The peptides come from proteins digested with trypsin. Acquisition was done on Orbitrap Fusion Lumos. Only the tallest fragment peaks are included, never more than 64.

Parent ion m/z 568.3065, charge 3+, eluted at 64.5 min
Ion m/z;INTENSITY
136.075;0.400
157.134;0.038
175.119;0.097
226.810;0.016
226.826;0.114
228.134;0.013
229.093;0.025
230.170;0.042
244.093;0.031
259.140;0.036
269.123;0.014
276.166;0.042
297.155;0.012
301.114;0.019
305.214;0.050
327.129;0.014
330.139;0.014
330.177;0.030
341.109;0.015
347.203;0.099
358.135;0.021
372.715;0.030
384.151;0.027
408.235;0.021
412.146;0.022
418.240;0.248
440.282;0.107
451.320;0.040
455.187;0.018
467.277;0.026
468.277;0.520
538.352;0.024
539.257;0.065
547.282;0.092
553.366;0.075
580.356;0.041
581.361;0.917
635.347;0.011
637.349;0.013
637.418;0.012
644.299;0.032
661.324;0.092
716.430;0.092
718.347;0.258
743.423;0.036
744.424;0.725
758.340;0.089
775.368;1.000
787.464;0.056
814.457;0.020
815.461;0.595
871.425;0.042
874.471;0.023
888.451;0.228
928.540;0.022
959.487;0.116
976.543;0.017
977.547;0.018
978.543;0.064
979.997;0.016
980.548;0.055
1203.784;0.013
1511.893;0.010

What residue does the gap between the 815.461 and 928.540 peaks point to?
Peak-to-peak difference 113.079; matches leucine or isoleucine (L/I), residue mass 113.084.

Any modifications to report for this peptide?
Yes, it is modified: a TMTpro tag on the N-terminus.

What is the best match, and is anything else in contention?
[+304.2071]-YIYALGGNEAATR
Certainty: 0.99

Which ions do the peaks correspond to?
ion	m/z
y1	175.119
y2	276.166
y3	347.203
y4	418.240
y5	547.282
y6	661.324
y7	718.347
y8	775.368
y9	888.451
y10	959.487
b1	468.277
b2	581.361
b3	744.424
b4	815.461
b5	928.540
y2-NH3	259.140
y3-NH3	330.177
y6-NH3	644.299
y8-NH3	758.340
y9-NH3	871.425
a1	440.282
a2	553.366
a3	716.430
a4	787.464
int. LGG	228.134
int. GGN	229.093
int. NE	244.093
int. GNE	301.114
int. GGNE	358.135
Y immonium	136.075
whole tag	305.214